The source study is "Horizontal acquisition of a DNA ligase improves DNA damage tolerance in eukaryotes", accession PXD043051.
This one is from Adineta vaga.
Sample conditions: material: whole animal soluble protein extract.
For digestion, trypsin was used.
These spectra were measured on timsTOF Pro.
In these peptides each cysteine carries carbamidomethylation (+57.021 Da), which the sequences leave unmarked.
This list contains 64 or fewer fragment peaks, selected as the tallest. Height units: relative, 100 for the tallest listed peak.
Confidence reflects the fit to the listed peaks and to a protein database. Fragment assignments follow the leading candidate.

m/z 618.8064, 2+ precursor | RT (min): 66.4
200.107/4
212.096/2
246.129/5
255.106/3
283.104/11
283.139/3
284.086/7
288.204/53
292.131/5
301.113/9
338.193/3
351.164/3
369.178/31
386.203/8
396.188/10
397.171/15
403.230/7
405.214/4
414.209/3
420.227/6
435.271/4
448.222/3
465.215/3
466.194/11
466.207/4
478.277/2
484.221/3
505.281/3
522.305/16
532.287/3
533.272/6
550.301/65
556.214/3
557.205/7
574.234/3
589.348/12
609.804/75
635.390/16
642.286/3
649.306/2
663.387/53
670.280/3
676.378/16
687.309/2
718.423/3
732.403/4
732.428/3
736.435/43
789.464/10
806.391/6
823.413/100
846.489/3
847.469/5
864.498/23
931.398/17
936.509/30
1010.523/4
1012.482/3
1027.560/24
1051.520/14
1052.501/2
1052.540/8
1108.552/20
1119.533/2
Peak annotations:
y2 +LR: 288.204
y3 +D: 403.230
y4 +F: 550.301
y5 +I: 663.387
y6 +C: 823.413
y7 +I: 936.509
y8 +D: 1051.520
y9 +G: 1108.552
b3 +QGD: 301.113
b5 +IC: 574.234
b6 +I: 687.309
y3-17: 386.203
y4-18: 532.287
y4-17: 533.272
y6-17: 806.391
b3-18: 283.104
b3-17: 284.086
b4-18: 396.188
b4-17: 397.171
b5-18: 556.214
b5-17: 557.205
b6-17: 670.280
b8-18: 931.398
precursor-18^2: 609.804
Suggested sequence: QGDICIFDLR - 0.99
Modifications: only the fixed ones
Molecular formula: C53H85N15O17S
Calculated monoisotopic mass: 1235.5969 Da
Share of listed intensity explained: 63%
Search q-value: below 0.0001
Observed mass: 1235.598 Da